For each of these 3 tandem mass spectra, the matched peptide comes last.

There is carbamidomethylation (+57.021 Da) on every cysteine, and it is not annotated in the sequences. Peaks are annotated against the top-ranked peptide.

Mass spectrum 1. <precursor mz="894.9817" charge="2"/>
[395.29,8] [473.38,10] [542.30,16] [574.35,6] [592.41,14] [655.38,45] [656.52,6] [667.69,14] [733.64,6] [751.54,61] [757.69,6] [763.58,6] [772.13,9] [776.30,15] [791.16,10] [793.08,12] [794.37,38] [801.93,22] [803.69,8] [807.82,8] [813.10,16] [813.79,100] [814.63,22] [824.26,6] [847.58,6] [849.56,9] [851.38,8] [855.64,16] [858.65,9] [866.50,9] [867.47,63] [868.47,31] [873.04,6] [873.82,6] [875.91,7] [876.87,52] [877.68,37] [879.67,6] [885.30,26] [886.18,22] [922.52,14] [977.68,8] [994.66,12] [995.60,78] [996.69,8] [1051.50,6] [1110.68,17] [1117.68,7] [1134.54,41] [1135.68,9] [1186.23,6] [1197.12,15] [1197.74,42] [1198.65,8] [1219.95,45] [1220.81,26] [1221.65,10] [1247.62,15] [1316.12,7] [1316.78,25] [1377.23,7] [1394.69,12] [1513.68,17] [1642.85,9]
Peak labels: {"y3": 395.29, "y4": 542.30, "y5": 655.38, "y7": 867.47, "y11": 1316.78, "y13 2+": 751.54, "y14 2+": 801.93, "b4": 473.38, "b8": 922.52, "b10": 1134.54, "b11": 1247.62, "b12": 1394.69, "y7-H2O": 849.56, "y14-H2O 2+": 793.08, "y5 isotope": 656.52, "y7 isotope": 868.47, "b10 isotope": 1135.68}
Assignment: WTGQLSDK[Label:13C(6)]PDIFLEK[Label:13C(6)]
Probability: 99%
Other contenders: none

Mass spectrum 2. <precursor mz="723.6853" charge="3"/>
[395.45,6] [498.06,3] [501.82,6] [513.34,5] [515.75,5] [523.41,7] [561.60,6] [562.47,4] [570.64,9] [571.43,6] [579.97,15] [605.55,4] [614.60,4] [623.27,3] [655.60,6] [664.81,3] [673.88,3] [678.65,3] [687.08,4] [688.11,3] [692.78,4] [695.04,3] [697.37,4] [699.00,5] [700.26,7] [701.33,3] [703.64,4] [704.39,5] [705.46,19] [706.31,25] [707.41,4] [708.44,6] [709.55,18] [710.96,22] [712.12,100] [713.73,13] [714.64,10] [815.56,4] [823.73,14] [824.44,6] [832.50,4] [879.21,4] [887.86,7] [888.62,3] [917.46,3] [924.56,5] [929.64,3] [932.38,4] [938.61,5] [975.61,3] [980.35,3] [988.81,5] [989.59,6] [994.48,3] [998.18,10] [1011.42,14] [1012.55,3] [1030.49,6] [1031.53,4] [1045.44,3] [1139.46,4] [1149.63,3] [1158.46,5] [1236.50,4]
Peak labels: {"y3": 395.45, "y4": 523.41, "y5": 709.55, "y6": 823.73, "y7": 924.56, "y8": 1011.42, "y9 2+": 570.64, "b8": 917.46, "b9": 1030.49, "b10 2+": 579.97, "b9 isotope": 1031.53}
Assignment: TSSNHFENIQSTNWQTLR[Label:13C(6)]
Probability: 99%
Other contenders: none

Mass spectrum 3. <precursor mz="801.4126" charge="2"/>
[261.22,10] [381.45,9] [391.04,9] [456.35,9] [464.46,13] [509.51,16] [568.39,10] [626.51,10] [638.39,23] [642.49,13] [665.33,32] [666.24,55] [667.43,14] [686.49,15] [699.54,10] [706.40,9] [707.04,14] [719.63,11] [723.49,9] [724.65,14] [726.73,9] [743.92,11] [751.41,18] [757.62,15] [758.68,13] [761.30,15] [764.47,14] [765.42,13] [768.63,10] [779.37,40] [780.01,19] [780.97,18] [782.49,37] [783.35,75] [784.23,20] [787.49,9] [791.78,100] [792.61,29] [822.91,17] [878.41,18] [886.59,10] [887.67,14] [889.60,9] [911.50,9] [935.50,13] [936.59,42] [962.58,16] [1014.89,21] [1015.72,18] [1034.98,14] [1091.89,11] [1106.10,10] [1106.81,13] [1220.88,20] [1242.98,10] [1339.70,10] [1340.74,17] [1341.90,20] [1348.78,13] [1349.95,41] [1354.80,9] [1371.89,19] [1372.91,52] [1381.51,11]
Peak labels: {"y4": 509.51, "y7": 724.65, "y9": 936.59, "y11": 1106.81, "y14": 1349.95, "y15 2+": 743.92, "b7": 666.24, "b8": 779.37, "b9": 878.41, "b10": 935.50, "y7-H2O": 706.40, "b8-H2O": 761.30}
Assignment: DHGEGGIIVGSALENK[Label:13C(6)]
Probability: 99%
Other contenders: none

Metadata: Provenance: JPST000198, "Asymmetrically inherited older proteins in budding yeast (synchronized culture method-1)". Organism of origin: Saccharomyces cerevisiae. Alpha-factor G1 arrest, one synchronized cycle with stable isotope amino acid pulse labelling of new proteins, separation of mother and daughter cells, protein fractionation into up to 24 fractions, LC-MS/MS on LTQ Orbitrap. Protease for the digest: trypsin. What were the spectra measured on? LTQ Orbitrap. MS2 resolution: low (0.5 m/z tolerance).